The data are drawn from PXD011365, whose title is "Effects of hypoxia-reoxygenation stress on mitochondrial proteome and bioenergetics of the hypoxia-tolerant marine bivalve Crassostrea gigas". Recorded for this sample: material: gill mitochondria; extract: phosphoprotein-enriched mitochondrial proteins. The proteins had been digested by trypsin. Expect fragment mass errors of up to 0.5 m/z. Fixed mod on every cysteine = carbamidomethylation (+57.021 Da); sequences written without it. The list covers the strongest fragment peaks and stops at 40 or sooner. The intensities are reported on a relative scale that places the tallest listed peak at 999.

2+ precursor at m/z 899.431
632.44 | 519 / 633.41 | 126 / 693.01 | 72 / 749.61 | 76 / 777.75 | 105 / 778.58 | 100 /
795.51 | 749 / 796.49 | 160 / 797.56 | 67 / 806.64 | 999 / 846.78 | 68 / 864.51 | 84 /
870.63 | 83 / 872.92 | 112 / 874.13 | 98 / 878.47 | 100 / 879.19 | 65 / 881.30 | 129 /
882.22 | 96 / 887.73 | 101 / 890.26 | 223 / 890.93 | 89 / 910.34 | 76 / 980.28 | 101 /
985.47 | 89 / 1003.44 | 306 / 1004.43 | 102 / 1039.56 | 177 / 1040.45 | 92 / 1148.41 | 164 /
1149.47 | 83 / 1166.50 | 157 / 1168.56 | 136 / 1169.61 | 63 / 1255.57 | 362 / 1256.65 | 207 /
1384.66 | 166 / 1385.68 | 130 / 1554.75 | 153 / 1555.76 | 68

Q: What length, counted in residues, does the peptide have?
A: The peptide has 16 residues.

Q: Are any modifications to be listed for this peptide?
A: Negative.

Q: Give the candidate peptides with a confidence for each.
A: {"SVGGLESEEDYPYKPK": "99%"}

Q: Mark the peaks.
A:
* 806.64 = y14^2
* 795.51 = y6
* 632.44 = y5
* 1255.57 = y10
* 1003.44 = b10
* 890.26 = precursor-18^2
* 1256.65 = y10 iso1
* 1039.56 = y8
* 1384.66 = y11
* 1148.41 = b11-18
* 796.49 = y6 iso1
* 1166.50 = b11
* 1554.75 = y13 or b14
* 1168.56 = y9
* 1385.68 = y11 iso1
* 633.41 = y5 iso1
* 1004.43 = b10 iso1
* 1040.45 = y8 iso1
* 985.47 = b10-18
* 1149.47 = b11-18 iso1
* 910.34 = y7
* 749.61 = y12^2
* 693.01 = y11^2
* 1169.61 = y9 iso1

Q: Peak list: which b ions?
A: b10 and b11.

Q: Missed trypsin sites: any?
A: There are none.

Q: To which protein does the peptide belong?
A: Cathepsin L (A0A8W8J5G8), residues 221 to 236 (not unique: other genes encoding it, 1).